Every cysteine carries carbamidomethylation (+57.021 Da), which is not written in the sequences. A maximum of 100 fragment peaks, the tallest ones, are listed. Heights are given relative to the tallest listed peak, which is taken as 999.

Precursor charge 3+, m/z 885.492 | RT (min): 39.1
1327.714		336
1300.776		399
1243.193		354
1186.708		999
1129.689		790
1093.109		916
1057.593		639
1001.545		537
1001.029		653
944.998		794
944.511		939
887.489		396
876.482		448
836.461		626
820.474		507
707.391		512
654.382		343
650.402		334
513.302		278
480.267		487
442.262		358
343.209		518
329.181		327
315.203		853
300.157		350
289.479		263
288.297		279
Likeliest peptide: GLGELALLDTGDAELGPVLIQVHPAR
ID confidence: 0.90
Other candidates: -
Modifications: none | Elemental formula: C118H196N32O37 | Monoisotopic mass: 2653.4439 Da | Share of listed intensity explained: 61% | Observed mass: 2653.454 Da | Residues whose order the peaks leave open: G1-L5, D9-T10, G11-E14, P17-L19, Q21-V22, P24-R26
Explained peaks:
internal LGE: 300.157
y3: 343.209
y4: 480.267
y12 2+: 650.402
b7: 654.382
y6: 707.391
y7: 820.474
y16 2+: 836.461
y18 2+: 944.511
y19 2+: 1001.029
y20 2+: 1057.593
y21 2+: 1093.109
y10: 1129.689
y11: 1186.708

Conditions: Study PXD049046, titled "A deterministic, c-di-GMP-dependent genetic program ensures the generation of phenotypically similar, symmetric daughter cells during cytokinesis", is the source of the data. Sampled organism(s): Myxococcus xanthus. The sample: material: cells; treatment: biotin 100 µM and cephalexin 35 µg/ml; time: 4 h; medium: 1% CTT liquid medium; extract: streptavidin enrichment of biotinylated proteins, on-bead tryptic digest. Protease for the digest: trypsin. Setup: Orbitrap Exploris 480, HCD.